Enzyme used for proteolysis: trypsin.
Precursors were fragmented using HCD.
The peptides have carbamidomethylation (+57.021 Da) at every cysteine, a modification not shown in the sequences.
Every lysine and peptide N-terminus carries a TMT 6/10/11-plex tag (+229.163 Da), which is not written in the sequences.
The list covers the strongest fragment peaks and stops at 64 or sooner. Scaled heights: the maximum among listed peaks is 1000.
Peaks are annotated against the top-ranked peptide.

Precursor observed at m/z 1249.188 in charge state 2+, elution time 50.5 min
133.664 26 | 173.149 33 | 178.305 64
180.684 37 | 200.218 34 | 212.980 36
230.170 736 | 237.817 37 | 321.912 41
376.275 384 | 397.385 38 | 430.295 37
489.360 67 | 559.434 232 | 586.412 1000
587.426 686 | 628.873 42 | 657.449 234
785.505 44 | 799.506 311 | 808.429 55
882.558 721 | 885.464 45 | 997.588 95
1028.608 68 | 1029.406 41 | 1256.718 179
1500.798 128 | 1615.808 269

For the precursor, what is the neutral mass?
2496.361 Da, found by subtracting 1.00728 from the m/z and multiplying the difference by 2.

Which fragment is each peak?
230.170 (tag ion) | 376.275 (y1) | 489.360 (y2) | 559.434 (a1) | 586.412 (y3) | 587.426 (b1) | 657.449 (y4) | 785.505 (y6) | 799.506 (b3) | 882.558 (y7) | 997.588 (y8) | 1028.608 (b5) | 1256.718 (b7) | 1500.798 (b9) | 1615.808 (b10)

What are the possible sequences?
KPDQTLDEDDPGAAPLK
Est. probability: 99%

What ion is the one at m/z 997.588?
The peak at m/z 997.588 is assigned to y8, which represents the last 8 residues (DPGAAPLK), charge 1+.

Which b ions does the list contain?
b1, b3, b5, b7, b9 and b10.

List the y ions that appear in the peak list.
y1, y2, y3, y4, y6, y7 and y8.

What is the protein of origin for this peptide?
Basigin (Bsg, P18572, Mus musculus), residues 354 to 370.